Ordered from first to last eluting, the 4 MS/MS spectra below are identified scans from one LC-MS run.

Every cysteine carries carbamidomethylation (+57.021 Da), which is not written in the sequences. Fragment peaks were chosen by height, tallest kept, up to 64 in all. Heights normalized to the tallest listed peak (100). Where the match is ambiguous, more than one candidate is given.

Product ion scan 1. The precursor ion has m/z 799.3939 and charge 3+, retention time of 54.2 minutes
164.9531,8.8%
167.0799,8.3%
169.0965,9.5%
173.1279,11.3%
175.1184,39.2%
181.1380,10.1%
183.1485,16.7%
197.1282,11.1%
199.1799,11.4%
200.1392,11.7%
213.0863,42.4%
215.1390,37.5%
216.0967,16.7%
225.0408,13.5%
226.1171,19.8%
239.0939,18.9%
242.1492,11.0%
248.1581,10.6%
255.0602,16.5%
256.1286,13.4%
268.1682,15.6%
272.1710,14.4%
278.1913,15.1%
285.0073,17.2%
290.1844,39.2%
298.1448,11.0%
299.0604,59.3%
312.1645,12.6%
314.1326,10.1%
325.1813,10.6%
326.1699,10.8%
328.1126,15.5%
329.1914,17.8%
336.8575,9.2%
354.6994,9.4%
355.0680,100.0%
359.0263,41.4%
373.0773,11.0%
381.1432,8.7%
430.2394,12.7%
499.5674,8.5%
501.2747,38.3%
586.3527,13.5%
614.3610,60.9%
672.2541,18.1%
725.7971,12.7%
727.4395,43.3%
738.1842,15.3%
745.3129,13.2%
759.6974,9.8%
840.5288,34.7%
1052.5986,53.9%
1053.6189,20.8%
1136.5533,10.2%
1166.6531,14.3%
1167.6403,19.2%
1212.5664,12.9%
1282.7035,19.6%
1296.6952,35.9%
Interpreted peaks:
- y1, 175.1184
- internal-TPG, 256.1286
- y3-NH3, 312.1645
- internal-PDI, 326.1699
- y3, 329.1914
- y4, 430.2394
- y5, 501.2747
- y6, 614.3610
- y7, 727.4395
- y8, 840.5288
- y10, 1052.5986
- y11, 1166.6531
ID: [Acetyl]-M[Oxidation]EDQFAALHENPDIIIATPGR
Conf.: 90%
Matched intensity: 28%
Backbone bonds with an ion: 9 of 20
Protein: ATP-dependent RNA helicase DDX54 (DDX54, Q8TDD1)
Protein positions: 206-226
Taxon: Homo sapiens

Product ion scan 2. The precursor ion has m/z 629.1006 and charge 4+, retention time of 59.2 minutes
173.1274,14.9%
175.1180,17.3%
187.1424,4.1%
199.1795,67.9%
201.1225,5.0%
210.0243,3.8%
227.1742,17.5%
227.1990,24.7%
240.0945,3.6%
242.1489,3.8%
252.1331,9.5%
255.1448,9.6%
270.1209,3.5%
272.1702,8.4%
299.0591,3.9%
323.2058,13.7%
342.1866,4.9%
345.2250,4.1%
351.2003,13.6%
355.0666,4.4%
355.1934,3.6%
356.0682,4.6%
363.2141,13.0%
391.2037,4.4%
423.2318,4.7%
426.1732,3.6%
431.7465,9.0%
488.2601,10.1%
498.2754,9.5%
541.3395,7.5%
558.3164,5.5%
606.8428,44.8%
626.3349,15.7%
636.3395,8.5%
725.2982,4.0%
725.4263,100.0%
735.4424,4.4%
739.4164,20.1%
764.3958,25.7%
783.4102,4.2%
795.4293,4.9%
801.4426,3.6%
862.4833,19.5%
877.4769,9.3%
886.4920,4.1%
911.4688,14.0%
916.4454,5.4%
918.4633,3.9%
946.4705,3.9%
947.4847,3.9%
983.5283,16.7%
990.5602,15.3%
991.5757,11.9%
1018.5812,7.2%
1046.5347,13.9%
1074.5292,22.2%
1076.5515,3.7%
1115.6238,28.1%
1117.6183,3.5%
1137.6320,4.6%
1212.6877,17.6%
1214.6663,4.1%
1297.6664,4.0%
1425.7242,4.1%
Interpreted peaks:
- y1, 175.1180
- a2, 199.1795
- b2, 227.1742
- internal-LQ, 242.1489
- internal-PPG, 252.1331
- y2-NH3, 255.1448
- y2, 272.1702
- internal-QGR, 342.1866
- internal-PPGV, 351.2003
- internal-PSGL, 355.1934
- y7^2+, 363.2141
- internal-PGVH, 391.2037
- y8-NH3^2+, 423.2318
- y8^2+, 431.7465
- internal-PPGVH, 488.2601
- y5, 541.3395
- y11^2+, 558.3164
- y12^2+, 606.8428
- y7, 725.4263
- y8, 862.4833
- b9, 990.5602
- y10, 1018.5812
- y11, 1115.6238
- b10, 1137.6320
- y12, 1212.6877
ID: LLQGRPPLDFYPPGVHPSGLVPR isolated at M+1
Conf.: 90%
Matched intensity: 58%
Backbone bonds with an ion: 11 of 22
Protein: Protein PRRC2A (PRRC2A, P48634)
Protein positions: 734-756
Taxon: Homo sapiens

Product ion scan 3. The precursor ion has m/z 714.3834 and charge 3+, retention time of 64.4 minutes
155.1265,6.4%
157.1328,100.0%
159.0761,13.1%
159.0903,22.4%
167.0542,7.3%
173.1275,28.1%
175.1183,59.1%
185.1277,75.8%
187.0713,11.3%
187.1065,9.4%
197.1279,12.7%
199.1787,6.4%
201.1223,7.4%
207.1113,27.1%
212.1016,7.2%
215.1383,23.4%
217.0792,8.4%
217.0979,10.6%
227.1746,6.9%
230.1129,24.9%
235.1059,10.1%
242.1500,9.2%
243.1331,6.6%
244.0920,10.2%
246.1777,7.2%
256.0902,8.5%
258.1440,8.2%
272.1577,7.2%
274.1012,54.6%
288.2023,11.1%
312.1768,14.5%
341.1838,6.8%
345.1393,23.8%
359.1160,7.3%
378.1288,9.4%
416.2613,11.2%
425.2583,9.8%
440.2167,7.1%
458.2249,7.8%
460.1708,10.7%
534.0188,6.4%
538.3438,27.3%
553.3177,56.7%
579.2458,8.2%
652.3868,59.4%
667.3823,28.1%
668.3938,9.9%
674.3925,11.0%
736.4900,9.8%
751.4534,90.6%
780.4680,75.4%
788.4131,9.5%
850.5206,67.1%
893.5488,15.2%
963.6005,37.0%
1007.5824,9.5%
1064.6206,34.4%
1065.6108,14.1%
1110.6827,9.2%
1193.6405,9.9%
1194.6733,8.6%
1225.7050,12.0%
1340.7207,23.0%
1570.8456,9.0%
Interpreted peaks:
- a2, 157.1328
- internal-AS, 159.0761
- y1, 175.1183
- b2, 185.1277
- internal-GE, 187.0713
- internal-IT-H2O, 197.1279
- internal-TQ-H2O, 212.1016
- internal-IT, 215.1383
- internal-TQ, 230.1129
- internal-QI, 242.1500
- internal-EI, 243.1331
- internal-QD, 244.0920
- internal-SGE-H2O, 256.0902
- b3, 272.1577
- internal-SGE, 274.1012
- y2, 288.2023
- internal-TQD, 345.1393
- internal-QDD, 359.1160
- internal-DDF, 378.1288
- y3, 416.2613
- b5-H2O, 440.2167
- b5, 458.2249
- y4, 553.3177
- y5, 652.3868
- y6, 751.4534
- y7, 850.5206
- y8, 963.6005
- y9, 1110.6827
- y10, 1225.7050
- y11, 1340.7207
ID: LASGEITQDDFLVVVHQIR isolated at M+1
Conf.: 90%
Matched intensity: 63%
Backbone bonds with an ion: 14 of 18
Protein: Pre-mRNA cleavage complex 2 protein Pcf11 (PCF11, O94913)
Protein positions: 672-690
Taxon: Homo sapiens

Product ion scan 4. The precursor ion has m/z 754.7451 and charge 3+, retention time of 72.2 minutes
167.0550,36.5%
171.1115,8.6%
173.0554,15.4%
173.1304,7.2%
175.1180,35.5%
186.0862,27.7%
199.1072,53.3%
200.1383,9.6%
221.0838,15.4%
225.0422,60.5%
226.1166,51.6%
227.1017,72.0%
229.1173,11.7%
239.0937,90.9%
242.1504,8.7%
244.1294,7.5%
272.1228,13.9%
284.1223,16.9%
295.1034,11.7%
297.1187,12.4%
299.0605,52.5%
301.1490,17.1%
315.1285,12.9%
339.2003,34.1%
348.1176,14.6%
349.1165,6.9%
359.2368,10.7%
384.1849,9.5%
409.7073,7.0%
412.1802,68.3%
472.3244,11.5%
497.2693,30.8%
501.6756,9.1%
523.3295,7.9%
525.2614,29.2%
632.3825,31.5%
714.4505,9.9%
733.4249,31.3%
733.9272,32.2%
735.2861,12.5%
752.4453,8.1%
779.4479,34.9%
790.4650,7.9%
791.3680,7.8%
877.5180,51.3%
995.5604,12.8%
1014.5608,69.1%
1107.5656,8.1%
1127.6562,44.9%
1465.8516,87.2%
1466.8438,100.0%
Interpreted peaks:
- b2, 173.0554
- y1, 175.1180
- a3, 244.1294
- b3, 272.1228
- internal-PEG, 284.1223
- internal-EGQ-H2O, 297.1187
- internal-EGQ, 315.1285
- internal-QLP, 339.2003
- y3, 359.2368
- internal-PEGQ, 412.1802
- y4, 472.3244
- y6, 714.4505
- y12^2+, 733.4249
- y12^2+ isotope, 733.9272
- y7, 877.5180
- y17^2+, 995.5604
- y8, 1014.5608
- y9, 1127.6562
- y12, 1465.8516
- y12 isotope, 1466.8438
ID: DGVPEGQLPQILHYELLAIR isolated at M+1
Conf.: 90%
Matched intensity: 47%
Backbone bonds with an ion: 10 of 19
Protein: Protein argonaute-1 (AGO1, Q9UL18)
Protein positions: 667-686
Taxon: Homo sapiens

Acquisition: The sample is from Homo sapiens. The study searches for proteins that interact with the NADPH oxidase NOX4, which sits in the endoplasmic reticulum. HEK293 cells with and without stable NOX4 overexpression were SILAC-labelled, NOX4 was immunoprecipitated, and heavy and light precipitates were combined. Five experiments were run with forward and reverse label swaps, each gel lane cut into 8 slices. Conditions of this sample: strain: HEK293; material: NOX4 co-immunoprecipitate from cell lysate; treatment: bait: anti-NOX4 antibody; mixed: NOX4 overexpressing versus control HEK293 cells; fraction: gel slice 07. Protease used: trypsin. Fragmented by HCD.